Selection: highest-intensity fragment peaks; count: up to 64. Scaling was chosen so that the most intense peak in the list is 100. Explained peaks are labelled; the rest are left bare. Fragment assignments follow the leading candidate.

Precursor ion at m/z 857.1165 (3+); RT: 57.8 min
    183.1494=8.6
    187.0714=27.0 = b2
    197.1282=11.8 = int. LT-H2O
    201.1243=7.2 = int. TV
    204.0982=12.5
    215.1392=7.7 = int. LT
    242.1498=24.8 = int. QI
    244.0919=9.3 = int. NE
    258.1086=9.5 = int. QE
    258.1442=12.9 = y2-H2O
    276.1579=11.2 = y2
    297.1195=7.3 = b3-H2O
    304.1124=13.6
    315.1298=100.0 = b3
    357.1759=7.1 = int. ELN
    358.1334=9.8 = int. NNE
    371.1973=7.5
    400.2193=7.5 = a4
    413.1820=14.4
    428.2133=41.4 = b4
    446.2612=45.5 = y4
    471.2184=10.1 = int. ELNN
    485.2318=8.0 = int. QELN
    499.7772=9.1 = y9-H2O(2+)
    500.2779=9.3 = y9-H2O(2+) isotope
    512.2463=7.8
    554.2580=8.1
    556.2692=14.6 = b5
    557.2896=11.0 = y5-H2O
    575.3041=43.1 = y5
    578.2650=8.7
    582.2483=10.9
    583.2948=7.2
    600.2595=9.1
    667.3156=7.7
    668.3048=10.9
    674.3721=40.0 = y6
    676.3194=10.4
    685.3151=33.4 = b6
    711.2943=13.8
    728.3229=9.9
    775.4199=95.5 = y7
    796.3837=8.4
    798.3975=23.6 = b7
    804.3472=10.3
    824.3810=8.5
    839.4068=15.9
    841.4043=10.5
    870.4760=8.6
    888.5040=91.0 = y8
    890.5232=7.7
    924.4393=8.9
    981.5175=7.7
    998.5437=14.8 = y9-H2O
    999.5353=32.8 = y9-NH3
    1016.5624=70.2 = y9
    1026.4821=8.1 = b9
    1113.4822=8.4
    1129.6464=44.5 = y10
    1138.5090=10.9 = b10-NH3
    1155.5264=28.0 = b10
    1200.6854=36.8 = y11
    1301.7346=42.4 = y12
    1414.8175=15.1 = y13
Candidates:
1. DAQIQELNNELTALQLTVEGLEK (99%)
Modified residues: none; Molecular formula: C110H185N29O41; Explained intensity: 80%; Bonds covered: 18 of 22

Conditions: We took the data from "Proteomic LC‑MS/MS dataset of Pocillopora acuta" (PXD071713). The biological source of the sample is Pocillopora acuta. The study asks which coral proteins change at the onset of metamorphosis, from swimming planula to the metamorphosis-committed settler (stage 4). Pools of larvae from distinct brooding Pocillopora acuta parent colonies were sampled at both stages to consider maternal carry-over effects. Sample details: material: whole larvae (pool of 10); time: planula larva. Protein digestion was performed with trypsin. The measurements used Q Exactive HF as the mass spectrometer and HCD for fragmentation.